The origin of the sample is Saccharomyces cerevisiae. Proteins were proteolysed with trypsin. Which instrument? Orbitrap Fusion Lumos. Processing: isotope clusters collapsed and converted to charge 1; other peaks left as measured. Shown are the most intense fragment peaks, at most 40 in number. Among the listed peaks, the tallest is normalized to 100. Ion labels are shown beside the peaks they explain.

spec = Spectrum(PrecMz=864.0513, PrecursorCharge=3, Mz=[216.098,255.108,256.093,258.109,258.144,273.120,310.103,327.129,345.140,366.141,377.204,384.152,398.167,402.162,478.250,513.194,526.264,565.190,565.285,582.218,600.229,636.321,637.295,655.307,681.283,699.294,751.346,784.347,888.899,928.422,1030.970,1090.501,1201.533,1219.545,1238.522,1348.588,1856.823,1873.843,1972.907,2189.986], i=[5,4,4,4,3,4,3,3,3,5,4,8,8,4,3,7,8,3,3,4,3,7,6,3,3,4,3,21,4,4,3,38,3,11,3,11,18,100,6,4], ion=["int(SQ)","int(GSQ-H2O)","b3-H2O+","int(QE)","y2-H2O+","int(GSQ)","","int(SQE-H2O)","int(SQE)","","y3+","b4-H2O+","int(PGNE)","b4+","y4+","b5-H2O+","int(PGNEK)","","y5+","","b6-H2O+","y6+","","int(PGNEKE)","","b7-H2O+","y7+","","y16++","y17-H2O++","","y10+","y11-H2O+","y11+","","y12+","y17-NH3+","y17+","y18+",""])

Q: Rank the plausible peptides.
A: EGSQESVPGNEKEEPQNDASTTEK
Confidence: very high
Not ruled out: -

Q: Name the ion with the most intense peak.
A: The peak at m/z 1873.843 is assigned to y17+, which represents the last 17 residues (PGNEKEEPQNDASTTEK), charge 1+.

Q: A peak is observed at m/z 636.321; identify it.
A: m/z 636.321: y6+, the last 6 residues (ASTTEK), charge 1+.

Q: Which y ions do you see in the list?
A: y3, y4, y5, y6, y7, y10, y11, y12, y16, y17 and y18.

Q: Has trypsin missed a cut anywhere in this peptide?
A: 1 skipped, after K12.